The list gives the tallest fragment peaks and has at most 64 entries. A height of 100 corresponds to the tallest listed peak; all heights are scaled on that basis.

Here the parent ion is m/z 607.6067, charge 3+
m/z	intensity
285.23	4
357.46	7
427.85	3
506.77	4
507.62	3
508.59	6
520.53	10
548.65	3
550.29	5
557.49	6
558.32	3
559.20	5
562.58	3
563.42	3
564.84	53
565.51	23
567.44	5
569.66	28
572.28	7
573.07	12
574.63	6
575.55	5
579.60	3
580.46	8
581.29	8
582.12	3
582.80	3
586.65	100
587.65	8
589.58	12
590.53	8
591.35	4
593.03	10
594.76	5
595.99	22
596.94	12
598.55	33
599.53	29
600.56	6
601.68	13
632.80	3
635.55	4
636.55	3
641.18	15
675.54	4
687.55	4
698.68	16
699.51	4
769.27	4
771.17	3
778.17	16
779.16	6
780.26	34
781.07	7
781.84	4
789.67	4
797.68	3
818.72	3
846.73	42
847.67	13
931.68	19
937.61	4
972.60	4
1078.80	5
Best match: DM(+15.99)YDHMALDRPSTPR
Estimated probability: 0.90
Modified residues: oxidation on M2
Elemental formula: C75H117N23O26S2
Theoretical neutral mass: 1819.7982 Da
Precursor mass error: +0.1 ppm
Bonds covered: 7 of 14
Stretches of unproven order: A7-R10, P11-R15
What each peak is:
285.23	4	?
357.46	7	?
427.85	3	?
506.77	4	y9++
507.62	3	?
508.59	6	?
520.53	10	y13+++
548.65	3	?
550.29	5	?
557.49	6	y5
558.32	3	?
559.20	5	?
562.58	3	?
563.42	3	?
564.84	53	?
565.51	23	?
567.44	5	?
569.66	28	y14+++
572.28	7	y10++
573.07	12	?
574.63	6	?
575.55	5	?
579.60	3	?
580.46	8	?
581.29	8	?
582.12	3	?
582.80	3	?
586.65	100	?
587.65	8	?
589.58	12	?
590.53	8	?
591.35	4	?
593.03	10	?
594.76	5	?
595.99	22	?
596.94	12	?
598.55	33	?
599.53	29	?
600.56	6	?
601.68	13	parent-H2O+++
632.80	3	?
635.55	4	?
636.55	3	?
641.18	15	y11++
675.54	4	?
687.55	4	?
698.68	16	y12++
699.51	4	?
769.27	4	?
771.17	3	?
778.17	16	?
779.16	6	?
780.26	34	y13++
781.07	7	?
781.84	4	?
789.67	4	?
797.68	3	?
818.72	3	?
846.73	42	?
847.67	13	?
931.68	19	?
937.61	4	?
972.60	4	?
1078.80	5	?

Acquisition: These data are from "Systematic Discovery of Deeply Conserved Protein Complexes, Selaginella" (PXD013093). The material is from Selaginella moellendorffii. Recorded for this sample: run type: fraction series; material: green tissue; extract: native protein extract, size exclusion chromatography; fraction: SEC fraction 23. enzyme=trypsin. Analysis was carried out on Orbitrap Fusion Lumos. Fragments were measured at unit resolution, so match them within 0.5 m/z.